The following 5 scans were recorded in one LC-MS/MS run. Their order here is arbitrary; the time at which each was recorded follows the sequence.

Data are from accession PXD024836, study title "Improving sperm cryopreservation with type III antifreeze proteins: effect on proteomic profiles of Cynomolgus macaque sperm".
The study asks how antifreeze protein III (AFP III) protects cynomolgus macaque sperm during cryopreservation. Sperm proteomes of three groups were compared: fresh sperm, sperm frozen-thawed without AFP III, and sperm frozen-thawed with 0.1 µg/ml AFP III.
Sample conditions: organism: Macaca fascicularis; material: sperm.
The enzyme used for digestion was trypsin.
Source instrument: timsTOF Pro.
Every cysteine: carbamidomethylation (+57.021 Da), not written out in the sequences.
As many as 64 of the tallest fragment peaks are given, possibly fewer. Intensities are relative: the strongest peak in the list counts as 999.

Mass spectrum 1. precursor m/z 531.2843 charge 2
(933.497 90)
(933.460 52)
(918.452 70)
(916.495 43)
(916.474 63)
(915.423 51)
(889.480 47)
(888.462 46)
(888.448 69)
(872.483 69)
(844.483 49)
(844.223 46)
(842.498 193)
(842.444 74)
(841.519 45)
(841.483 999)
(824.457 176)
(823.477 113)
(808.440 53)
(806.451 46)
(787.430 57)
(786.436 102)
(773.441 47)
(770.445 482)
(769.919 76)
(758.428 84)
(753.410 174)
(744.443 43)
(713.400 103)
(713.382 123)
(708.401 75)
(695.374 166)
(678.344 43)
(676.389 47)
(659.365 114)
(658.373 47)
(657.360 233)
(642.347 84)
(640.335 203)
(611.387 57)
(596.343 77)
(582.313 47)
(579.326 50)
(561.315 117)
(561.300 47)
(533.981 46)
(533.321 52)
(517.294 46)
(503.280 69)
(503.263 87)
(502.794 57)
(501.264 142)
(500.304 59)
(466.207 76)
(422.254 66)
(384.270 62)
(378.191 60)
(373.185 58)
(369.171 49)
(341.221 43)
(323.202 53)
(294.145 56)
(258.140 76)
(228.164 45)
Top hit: GYALRPQEK - 0.99
Annotation: y7 at 841.483; y6 at 770.445; y5 at 657.360; y5-17 at 640.335; y7-17 at 824.457; y6-17 at 753.410; y4 at 501.264; b5 at 561.315; y7-18 at 823.477; b7 at 786.436; a7 at 758.428; y2-18 at 258.140; b6 at 658.373
Eluted at 10.0 min

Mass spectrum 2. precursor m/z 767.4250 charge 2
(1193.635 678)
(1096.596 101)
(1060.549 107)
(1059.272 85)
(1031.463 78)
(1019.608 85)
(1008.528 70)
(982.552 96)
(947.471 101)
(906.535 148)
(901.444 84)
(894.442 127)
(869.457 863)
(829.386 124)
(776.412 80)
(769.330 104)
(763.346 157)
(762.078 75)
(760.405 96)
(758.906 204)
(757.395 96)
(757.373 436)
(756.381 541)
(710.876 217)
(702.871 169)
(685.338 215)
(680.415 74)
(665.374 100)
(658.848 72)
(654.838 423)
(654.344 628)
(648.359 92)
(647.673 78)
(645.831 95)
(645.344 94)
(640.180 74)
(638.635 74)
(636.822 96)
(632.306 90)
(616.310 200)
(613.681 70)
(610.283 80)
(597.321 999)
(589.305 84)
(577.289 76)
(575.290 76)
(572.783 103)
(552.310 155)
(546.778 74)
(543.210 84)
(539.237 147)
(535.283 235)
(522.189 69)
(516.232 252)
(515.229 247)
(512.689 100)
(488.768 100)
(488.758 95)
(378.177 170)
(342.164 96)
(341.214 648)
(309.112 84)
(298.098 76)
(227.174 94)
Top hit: LLNPNLLAGIHCAK - 0.99
Annotation: y11^2 at 597.321; y8 at 869.457; y11 at 1193.635; b3 at 341.214; y12^2 at 654.344; y7 at 756.381; y4 at 515.229; b5-17 at 535.283; y13^2 at 710.876; y6 at 685.338; precursor-17^2 at 758.906; y3 at 378.177; b5 at 552.310; b9 at 906.535; y10 at 1096.596; y9 at 982.552; y12-17^2 at 645.831; b2 at 227.174; b6-17 at 648.359; b10 at 1019.608; b12^2 at 658.848
Eluted at 53.8 min

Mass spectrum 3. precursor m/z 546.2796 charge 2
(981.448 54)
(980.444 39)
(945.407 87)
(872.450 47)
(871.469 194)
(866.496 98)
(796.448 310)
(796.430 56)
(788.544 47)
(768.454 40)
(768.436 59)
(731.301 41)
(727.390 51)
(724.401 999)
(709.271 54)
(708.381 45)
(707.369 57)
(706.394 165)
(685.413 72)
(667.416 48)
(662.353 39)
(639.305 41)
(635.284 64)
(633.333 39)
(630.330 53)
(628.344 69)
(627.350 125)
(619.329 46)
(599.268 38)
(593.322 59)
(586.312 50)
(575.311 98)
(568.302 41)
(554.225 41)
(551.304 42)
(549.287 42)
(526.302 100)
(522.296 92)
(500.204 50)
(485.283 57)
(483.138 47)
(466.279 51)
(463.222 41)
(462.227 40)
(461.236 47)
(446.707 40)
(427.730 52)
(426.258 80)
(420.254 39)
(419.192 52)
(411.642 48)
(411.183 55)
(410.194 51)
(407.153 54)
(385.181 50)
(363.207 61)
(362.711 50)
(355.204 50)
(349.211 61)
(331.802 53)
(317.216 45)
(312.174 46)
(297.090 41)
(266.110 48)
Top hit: GYFPTTIHR - 0.99
Annotation: y6 at 724.401; y7 at 871.469; y6-18 at 706.394; y5 at 627.350; y4 at 526.302; y6-17 at 707.369; y2 at 312.174
Eluted at 50.9 min

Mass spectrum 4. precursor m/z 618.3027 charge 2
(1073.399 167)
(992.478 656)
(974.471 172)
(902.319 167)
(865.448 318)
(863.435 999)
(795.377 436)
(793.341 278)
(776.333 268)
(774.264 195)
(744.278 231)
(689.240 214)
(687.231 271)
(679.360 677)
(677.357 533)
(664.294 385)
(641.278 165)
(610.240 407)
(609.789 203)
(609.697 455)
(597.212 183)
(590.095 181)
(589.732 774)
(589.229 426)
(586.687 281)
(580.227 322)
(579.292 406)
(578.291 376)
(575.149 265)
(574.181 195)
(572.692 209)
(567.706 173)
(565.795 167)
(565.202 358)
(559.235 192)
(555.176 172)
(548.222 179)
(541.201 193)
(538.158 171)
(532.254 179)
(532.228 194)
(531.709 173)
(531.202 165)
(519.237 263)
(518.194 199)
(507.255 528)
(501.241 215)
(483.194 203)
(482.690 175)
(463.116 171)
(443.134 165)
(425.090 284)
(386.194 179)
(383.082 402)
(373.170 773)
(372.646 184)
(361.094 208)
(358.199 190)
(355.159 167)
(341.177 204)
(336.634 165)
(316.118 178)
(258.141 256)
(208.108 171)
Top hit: DKEWVAMQTK - 0.99
Annotation: y7 at 863.435; b3 at 373.170; y8 at 992.478; y6 at 677.357; y4 at 507.255; y5 at 578.291; precursor-17^2 at 609.789; y8-18 at 974.471; b3-18 at 355.159
Eluted at 13.4 min

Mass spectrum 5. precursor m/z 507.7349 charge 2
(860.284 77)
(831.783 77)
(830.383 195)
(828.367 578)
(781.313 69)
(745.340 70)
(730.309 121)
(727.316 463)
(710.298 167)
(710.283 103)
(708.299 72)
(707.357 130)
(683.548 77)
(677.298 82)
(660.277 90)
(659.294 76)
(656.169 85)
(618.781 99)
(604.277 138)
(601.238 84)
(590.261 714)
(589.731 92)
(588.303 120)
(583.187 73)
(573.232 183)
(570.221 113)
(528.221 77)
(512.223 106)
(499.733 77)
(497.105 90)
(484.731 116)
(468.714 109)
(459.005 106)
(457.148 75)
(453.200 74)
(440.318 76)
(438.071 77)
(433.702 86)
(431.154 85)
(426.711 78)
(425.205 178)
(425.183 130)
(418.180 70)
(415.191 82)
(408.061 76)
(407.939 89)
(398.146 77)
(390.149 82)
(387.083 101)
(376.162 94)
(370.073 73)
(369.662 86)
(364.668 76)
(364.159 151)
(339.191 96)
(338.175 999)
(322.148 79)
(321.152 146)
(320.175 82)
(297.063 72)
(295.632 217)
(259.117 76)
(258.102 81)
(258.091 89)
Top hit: SVTHHDYR - 0.99
Annotation: y2 at 338.175; y4 at 590.261; y6 at 828.367; y5 at 727.316; y4^2 at 295.632; y4-17 at 573.232; b4 at 425.205; y5-17 at 710.298; y5^2 at 364.159; y2-17 at 321.152; int HHD at 390.149; b6 at 677.298; b6-18 at 659.294; y3 at 453.200
Eluted at 22.8 min